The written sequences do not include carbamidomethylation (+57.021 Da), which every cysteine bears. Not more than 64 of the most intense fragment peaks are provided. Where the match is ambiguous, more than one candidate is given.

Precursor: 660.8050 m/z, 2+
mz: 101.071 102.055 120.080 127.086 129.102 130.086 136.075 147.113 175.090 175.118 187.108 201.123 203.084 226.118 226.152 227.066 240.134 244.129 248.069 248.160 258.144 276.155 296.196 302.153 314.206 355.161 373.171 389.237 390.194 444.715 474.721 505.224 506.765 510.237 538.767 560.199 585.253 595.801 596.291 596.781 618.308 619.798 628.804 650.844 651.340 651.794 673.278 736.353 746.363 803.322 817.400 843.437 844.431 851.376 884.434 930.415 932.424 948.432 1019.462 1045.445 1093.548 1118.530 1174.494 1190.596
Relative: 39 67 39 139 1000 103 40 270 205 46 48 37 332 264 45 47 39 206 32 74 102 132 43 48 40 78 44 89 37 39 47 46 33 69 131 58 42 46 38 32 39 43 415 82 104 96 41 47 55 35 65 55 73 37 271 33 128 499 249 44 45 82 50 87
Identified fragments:
m/z 147.113: y1 +K
m/z 276.155: y2 +E
m/z 390.194: y3 +N
m/z 505.224: y4 +D
m/z 618.308: y5 +L
m/z 746.363: y6 +Q
m/z 817.400: y7 +A
m/z 932.424: y8 +N[Deamidated]
m/z 1019.462: y9 +S
m/z 510.237: y9++
m/z 1118.530: y10 +V
m/z 203.084: b2 +AM
m/z 302.153: b3 +V
m/z 1174.494: b11
m/z 129.102: y1-H2O
m/z 130.086: y1-NH3
m/z 258.144: y2-H2O
m/z 373.171: y3-NH3
m/z 175.090: a2
m/z 101.071: immonium Q
m/z 102.055: immonium E
Rank 1: AMVSN[Deamidated]AQLDNEK - 0.90
Mass error: -5.5 ppm

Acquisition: The sample was sourced from Homo sapiens. Experimental condition: material: primary fallopian tube epithelial cells. Proteins were digested with trypsin. Which fragmentation method? HCD.